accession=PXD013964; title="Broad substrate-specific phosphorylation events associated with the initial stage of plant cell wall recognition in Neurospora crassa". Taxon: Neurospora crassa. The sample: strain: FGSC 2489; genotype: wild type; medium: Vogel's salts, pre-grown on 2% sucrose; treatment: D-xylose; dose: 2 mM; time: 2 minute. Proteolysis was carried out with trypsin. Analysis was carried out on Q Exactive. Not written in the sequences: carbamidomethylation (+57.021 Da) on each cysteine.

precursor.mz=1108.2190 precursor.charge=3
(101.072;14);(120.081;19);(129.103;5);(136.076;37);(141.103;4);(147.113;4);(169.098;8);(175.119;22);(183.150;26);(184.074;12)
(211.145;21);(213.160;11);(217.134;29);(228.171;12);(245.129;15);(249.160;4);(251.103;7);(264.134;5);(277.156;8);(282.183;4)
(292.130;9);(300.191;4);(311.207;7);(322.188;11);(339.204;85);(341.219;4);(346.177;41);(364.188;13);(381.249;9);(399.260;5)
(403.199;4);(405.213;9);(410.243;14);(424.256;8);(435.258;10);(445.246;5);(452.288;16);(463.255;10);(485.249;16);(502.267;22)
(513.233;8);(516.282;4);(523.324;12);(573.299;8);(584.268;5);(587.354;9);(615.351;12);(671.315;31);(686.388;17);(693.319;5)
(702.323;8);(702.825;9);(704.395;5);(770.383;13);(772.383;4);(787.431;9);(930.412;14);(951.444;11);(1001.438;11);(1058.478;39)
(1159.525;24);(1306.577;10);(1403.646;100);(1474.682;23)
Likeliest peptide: YSIVVAATASEAAPLQYLAPFTGACVGEYFR
ID confidence: 99%
Modified residues: only the fixed ones
Backbone bonds with an ion: 16 of 30
From protein: ATP synthase subunit alpha, mitochondrial (atp-1, P37211)
Location: 269-299
Order not shown by the fragments: Y1-S2, V5-A7, T8-L18, G27-E28
Fragment ions: 101.072 is immonium Q | 120.081 is immonium F | 136.076 is immonium Y | 141.103 is AP-CO internal | 169.098 is AP internal | 175.119 is y1 | 183.150 is PL-CO internal | 211.145 is PL internal | 213.160 is IV internal | 217.134 is PF-CO internal | 245.129 is PF internal | 249.160 is YL-CO internal | 251.103 is b2 | 264.134 is QY-CO internal | 277.156 is YL internal | 282.183 is APL internal | 292.130 is QY internal | 300.191 is SIV internal | 322.188 is y2 | 339.204 is PLQ internal | 341.219 is VVAA internal | 346.177 is b3-H2O | 364.188 is b3 | 399.260 is SIVV internal | 403.199 is PFTG internal | 405.213 is LQY internal | 410.243 is APLQ internal | 435.258 is a4 | 445.246 is b4-H2O | 463.255 is b4 | 485.249 is y3 | 502.267 is PLQY internal | 615.351 is b6-H2O | 671.315 is y5 | 686.388 is b7-H2O | 693.319 is y12-H2O²⁺ | 702.323 is y12²⁺ | 702.825 is y12²⁺+i | 704.395 is b7 | 770.383 is y6 | 787.431 is b8-H2O | 930.412 is y7 | 1001.438 is y8 | 1058.478 is y9 | 1159.525 is y10 | 1306.577 is y11 | 1403.646 is y12 | 1474.682 is y13